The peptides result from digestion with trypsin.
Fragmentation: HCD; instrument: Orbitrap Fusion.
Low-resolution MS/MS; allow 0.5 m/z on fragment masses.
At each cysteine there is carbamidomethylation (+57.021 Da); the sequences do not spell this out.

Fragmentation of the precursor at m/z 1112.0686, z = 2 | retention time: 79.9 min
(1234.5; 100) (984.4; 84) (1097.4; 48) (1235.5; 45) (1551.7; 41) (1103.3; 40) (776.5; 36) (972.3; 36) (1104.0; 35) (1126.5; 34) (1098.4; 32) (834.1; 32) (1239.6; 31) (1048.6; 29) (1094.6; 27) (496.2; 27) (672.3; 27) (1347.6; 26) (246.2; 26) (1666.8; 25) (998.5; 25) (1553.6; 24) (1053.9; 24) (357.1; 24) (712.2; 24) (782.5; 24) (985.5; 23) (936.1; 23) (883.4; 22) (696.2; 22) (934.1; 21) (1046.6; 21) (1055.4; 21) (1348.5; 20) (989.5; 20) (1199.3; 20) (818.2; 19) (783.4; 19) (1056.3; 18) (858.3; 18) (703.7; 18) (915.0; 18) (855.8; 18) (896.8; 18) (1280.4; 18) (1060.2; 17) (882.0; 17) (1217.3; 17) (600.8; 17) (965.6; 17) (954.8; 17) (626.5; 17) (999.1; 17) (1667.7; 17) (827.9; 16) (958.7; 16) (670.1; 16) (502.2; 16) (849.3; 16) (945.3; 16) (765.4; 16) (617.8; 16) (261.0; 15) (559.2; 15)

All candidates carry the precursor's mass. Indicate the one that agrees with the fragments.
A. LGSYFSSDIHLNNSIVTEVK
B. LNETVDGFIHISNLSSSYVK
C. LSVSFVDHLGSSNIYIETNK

B; LNETVDGFIHISNLSSSYVK. Per candidate, the matched b and y ions number 4 for A, 23 for B and 5 for C.

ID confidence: 99%
Peaks accounted for: [(246.2, "y2"), (357.1, "b3"), (496.2, "y4"), (617.8, "y11++"), (670.1, "y6"), (672.3, "b6"), (712.2, "b7-NH3"), (765.4, "y7-H2O"), (776.5, "y14++"), (834.1, "y15++"), (858.3, "b8-H2O"), (883.4, "y16++"), (934.1, "y17++"), (972.3, "b9-NH3"), (984.4, "y9"), (985.5, "y9 isotope"), (989.5, "b9"), (998.5, "y18++"), (1055.4, "y19++"), (1097.4, "y10"), (1098.4, "y10 isotope"), (1103.3, "precursor-H2O++"), (1104.0, "precursor-NH3++"), (1126.5, "b10"), (1234.5, "y11"), (1235.5, "y11 isotope"), (1239.6, "b11"), (1347.6, "y12"), (1348.5, "y12 isotope"), (1551.7, "y14"), (1553.6, "b14"), (1666.8, "y15"), (1667.7, "y15 isotope")]